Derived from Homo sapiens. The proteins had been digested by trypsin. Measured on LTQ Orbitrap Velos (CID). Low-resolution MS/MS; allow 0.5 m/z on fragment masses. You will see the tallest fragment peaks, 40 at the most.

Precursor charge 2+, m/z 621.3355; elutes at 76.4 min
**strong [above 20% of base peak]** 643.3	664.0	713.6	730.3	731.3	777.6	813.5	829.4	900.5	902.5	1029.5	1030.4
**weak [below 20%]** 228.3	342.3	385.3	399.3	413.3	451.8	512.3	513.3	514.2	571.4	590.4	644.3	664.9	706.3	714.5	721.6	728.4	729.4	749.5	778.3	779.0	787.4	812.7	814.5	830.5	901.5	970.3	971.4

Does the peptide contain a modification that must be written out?
Yes, this peptide carries a heavy SILAC label on R11.

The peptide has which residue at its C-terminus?
It is arginine (R).

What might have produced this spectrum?
VIEAVSEELSR[Label:13C(6)15N(4)] [99%]

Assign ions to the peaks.
- 730.3: y6
- 1029.5: y9
- 829.4: y7
- 731.3: y6 M+1
- 1030.4: y9 M+1
- 643.3: y5
- 900.5: y8
- 514.2: y4
- 413.3: b4
- 512.3: b5
- 901.5: y8 M+1
- 644.3: y5 M+1
- 830.5: y7 M+1
- 385.3: y3
- 342.3: b3
- 728.4: b7

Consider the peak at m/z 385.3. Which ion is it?
That peak, m/z 385.3, is y3: the last 3 residues (LSR), charge 1+.

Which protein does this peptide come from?
Exocyst complex component 2 (EXOC2, Q96KP1), residues 828 to 838.

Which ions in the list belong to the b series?
b3, b4, b5 and b7.

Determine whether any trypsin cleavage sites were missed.
Missed sites: 0.